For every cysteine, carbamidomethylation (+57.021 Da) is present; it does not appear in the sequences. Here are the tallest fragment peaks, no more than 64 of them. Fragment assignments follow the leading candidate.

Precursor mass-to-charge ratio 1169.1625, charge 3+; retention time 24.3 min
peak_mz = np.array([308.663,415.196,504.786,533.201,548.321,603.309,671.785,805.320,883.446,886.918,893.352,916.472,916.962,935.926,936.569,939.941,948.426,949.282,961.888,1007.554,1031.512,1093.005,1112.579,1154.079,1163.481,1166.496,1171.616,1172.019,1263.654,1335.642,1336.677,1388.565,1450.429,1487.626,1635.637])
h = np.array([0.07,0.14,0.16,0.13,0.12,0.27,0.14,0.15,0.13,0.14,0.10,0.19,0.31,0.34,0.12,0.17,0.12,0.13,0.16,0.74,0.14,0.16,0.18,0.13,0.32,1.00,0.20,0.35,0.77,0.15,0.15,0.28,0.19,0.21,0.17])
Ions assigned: b5 = 533.201, y7 = 603.309, b8 = 805.320, y20++ = 935.926, precursor-NH3+++ = 1163.481, b16 = 1635.637
Peptide: NM[+15.9949]EAASNASPADM[+15.9949]PTDPGSHSSNATNSVEPTGGSGK
Probability: 60%
Precursor neutral mass: 3504.466 Da

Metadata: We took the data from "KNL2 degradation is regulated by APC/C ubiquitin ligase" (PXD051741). The sample originates from Arabidopsis thaliana. Recorded for this sample: extract: IgG bead affinity purification, in-gel tryptic digest. Digest: trypsin. The measurements were made on maXis.